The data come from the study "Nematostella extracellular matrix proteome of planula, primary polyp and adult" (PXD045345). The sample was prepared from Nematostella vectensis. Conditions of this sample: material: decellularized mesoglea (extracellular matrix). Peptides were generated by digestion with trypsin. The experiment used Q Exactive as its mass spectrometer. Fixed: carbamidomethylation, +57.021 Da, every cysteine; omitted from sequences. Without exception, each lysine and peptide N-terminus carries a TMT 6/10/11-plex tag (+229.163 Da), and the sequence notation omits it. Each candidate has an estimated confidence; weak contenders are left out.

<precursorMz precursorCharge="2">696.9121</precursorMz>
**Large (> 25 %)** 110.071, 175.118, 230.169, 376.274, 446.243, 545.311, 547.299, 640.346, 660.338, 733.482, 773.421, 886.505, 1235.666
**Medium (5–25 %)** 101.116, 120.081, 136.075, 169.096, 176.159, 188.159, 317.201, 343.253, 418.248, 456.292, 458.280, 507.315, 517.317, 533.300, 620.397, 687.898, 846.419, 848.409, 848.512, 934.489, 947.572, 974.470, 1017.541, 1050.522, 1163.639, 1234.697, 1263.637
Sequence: SEVDILMK (confidence 0.99)
Chemical formula: C56[13C]8H111N11[15N]2O18S
Mass error: -0.2 ppm
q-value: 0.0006
From protein: Actin-related protein 2/3 complex subunit 5 (NEMVEDRAFT_v1g182709, A7RWB9)
Residues: 100-107
Species: Nematostella vectensis
Precursor neutral mass: 1391.810 Da
Stretches of unproven order: none
What each peak is: 230.17 [cleaved tag], 660.34 [b4], 376.27 [y1], 446.24 [b2], 886.51 [b6], 545.31 [b3], 733.48 [y4], 773.42 [b5], 620.40 [y3], 507.32 [y2], 848.51 [y5], 317.20 [b1], 418.25 [a2], 687.90 [precursor-H2O++], 1017.54 [b7], 947.57 [y6], 517.32 [a3]